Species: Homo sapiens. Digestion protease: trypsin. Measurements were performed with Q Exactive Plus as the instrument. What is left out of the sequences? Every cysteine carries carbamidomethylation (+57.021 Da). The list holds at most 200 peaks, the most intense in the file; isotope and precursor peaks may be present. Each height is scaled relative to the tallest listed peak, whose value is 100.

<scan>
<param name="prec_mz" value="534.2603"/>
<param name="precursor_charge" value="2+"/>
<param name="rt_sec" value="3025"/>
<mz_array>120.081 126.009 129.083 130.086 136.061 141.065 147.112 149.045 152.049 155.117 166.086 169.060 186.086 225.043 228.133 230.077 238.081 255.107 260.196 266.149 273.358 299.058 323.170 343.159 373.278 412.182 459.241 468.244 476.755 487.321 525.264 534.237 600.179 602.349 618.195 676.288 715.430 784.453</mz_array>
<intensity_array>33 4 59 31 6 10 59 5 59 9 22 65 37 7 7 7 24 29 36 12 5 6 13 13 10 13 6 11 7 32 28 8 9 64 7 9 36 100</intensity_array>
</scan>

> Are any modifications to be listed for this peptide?
Yes, the following: phosphorylation on S3.

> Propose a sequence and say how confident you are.
1) GQS(ph)LDNLIK (99%)

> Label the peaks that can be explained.
ion	m/z
y1	147.112
b2-NH3	169.060
b2	186.086
internal-NL	228.133
internal-DN	230.077
b3-H3PO4	255.107
y2	260.196
internal-LDN	343.159
y3	373.278
y4	487.321
y5	602.349
y6	715.430
y7-H3PO4	784.453

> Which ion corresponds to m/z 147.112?
m/z 147.112, ion y1, the last residue (K), charge 1+.

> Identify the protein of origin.
Sciellin (SCEL, O95171), residues 387 to 395.

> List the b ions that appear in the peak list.
b2.